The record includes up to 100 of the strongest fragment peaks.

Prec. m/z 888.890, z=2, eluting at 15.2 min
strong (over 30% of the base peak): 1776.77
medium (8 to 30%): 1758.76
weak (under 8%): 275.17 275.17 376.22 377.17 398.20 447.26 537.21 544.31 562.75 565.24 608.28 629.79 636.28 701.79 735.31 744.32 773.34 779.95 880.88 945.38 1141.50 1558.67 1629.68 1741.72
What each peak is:
| m/z | ion |
|---|---|
| 275.17 | y2 |
| 376.22 | y3 |
| 447.26 | y4 |
| 544.31 | y5 |
| 1141.50 | y10 |
| 744.32 | y13^2+ |
| 1558.67 | y14 |
| 1629.68 | y15 |
| 377.17 | b4 |
| 537.21 | b5 |
| 636.28 | b6 |
| 773.34 | b7 |
| 945.38 | b9 |
| 735.31 | y13-H2O^2+ |
| 608.28 | a6 |
| 1776.77 | precursor |
| 398.20 | int. PATQ |
Top candidate: FAASC(cam)VHDGQC(cam)PATQK (99%)
Elemental formula: C73H113N23O25S2
Share of listed intensity explained: 82%

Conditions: Digestion: trypsin. The experiment used timsTOF Pro as its mass spectrometer.